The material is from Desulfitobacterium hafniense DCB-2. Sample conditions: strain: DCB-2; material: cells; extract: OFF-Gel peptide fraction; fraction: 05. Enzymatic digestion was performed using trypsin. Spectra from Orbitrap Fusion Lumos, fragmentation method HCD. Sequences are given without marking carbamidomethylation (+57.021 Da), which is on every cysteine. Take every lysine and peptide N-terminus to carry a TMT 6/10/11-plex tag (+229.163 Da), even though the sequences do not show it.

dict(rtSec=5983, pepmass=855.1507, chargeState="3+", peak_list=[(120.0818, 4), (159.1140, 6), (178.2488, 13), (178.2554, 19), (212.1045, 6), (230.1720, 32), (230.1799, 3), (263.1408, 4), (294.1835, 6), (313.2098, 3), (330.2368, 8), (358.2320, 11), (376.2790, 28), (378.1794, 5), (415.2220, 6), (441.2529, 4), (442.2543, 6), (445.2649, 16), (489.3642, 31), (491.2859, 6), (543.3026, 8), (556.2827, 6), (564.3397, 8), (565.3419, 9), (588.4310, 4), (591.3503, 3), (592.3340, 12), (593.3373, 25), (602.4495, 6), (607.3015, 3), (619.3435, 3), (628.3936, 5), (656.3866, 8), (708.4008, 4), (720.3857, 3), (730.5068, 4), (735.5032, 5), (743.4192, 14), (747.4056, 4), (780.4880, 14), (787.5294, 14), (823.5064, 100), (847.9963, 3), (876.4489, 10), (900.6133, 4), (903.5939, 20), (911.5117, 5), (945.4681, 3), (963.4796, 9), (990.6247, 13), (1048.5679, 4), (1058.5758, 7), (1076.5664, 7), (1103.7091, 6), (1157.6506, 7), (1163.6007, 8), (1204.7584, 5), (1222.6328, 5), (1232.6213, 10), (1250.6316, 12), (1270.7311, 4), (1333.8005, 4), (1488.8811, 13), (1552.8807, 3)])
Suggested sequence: FNQQESLSSPNTTIGQIIK (firm)
Calculated monoisotopic mass: 2562.4059 Da
Precursor error: +9.5 ppm
Fragment assignments:
120.0818  immonium F
230.1720  tag ion
376.2790  y1
489.3642  y2
491.2859  b2
591.3503  a3
602.4495  y3
619.3435  b3
730.5068  y4
747.4056  b4
787.5294  y5
876.4489  b5
900.6133  y6
945.4681  b6-H2O
963.4796  b6
1048.5679  a7
1076.5664  b7
1163.6007  b8
1222.6328  a9
1232.6213  b9-H2O
1250.6316  b9